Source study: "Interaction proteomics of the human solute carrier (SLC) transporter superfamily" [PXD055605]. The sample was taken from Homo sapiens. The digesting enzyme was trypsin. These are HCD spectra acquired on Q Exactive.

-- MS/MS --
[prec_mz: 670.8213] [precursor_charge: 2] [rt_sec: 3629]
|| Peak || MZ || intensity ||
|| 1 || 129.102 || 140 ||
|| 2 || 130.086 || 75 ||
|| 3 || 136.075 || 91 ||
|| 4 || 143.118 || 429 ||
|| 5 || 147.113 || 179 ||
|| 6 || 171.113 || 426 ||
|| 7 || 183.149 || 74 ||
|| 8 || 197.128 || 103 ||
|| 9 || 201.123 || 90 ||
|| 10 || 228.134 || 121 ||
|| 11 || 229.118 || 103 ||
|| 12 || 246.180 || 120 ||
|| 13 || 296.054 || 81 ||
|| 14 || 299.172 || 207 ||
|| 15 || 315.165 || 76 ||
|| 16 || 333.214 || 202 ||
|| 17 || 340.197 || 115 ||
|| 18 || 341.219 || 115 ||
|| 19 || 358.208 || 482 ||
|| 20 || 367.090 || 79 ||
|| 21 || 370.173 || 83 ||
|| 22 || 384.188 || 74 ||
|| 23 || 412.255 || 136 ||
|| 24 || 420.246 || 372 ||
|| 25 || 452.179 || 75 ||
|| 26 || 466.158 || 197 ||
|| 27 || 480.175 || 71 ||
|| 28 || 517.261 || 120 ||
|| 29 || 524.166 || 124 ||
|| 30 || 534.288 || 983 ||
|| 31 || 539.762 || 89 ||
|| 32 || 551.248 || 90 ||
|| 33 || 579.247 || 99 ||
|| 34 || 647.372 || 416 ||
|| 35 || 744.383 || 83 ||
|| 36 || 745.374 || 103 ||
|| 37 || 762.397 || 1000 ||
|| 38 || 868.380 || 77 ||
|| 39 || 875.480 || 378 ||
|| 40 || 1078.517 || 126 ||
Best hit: VASGC(triox)LDINSSVK
Est. probability: 90%
Modified residues: trioxidation on C5
Explained intensity: 74%
Bonds covered: 10 of 12
Protein's organism: Homo sapiens
Observed mass: 1339.628 Da
Order not shown by the fragments: V1-A2, S3-G4
Ion assignments: 129.102 is y1-H2O, 130.086 is y1-NH3, 143.118 is a2, 147.113 is y1, 171.113 is b2, 201.123 is internal-LD-CO, 228.134 is internal-IN, 229.118 is internal-LD, 246.180 is y2, 296.054 is internal-SGC(triox), 315.165 is b4, 333.214 is y3, 367.090 is internal-ASGC(triox), 420.246 is y4, 466.158 is b5, 517.261 is y5-NH3, 534.288 is y5, 551.248 is a6, 579.247 is b6, 647.372 is y6, 744.383 is y7-H2O, 745.374 is y7-NH3, 762.397 is y7, 875.480 is y8